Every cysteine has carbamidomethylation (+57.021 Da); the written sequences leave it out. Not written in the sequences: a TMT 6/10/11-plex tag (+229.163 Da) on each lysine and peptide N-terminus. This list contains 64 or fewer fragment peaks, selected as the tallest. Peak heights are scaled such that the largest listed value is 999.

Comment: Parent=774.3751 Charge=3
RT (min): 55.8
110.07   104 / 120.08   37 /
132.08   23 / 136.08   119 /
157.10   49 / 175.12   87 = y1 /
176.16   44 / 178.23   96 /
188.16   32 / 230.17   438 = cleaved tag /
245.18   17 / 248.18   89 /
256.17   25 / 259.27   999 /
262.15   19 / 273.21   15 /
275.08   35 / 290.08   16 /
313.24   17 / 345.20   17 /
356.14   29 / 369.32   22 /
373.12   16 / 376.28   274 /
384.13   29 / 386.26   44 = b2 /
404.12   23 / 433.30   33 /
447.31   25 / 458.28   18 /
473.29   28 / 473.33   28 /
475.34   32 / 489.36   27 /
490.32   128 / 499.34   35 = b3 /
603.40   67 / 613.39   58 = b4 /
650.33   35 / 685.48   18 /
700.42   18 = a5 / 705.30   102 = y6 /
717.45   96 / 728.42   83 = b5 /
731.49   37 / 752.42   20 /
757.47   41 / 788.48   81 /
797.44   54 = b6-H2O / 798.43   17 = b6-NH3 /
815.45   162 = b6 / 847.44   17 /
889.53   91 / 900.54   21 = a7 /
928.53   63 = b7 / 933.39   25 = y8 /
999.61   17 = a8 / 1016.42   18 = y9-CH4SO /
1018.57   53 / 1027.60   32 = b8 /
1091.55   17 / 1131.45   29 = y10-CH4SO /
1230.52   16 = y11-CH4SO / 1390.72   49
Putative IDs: {"GVLNDSIVVDM[+15.9949]NNPTCGDR": "very strong, 99%"}
Mods: oxidation on M11 | Intensity explained: 30% | Backbone bonds with an ion: 10 of 18 | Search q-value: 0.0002 | From protein: Zinc-dependent sulfurtransferase SufU (sufU, O32163) | Position in protein: 26-44

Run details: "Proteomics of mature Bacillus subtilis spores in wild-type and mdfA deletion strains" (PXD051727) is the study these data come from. Derived from Bacillus subtilis PY79. Experimental condition: strain: PY79; material: mature spores; extract: high pH reversed-phase peptide fraction; fraction: 2. Peptides were produced with trypsin as the protease. Which instrument? Orbitrap Fusion.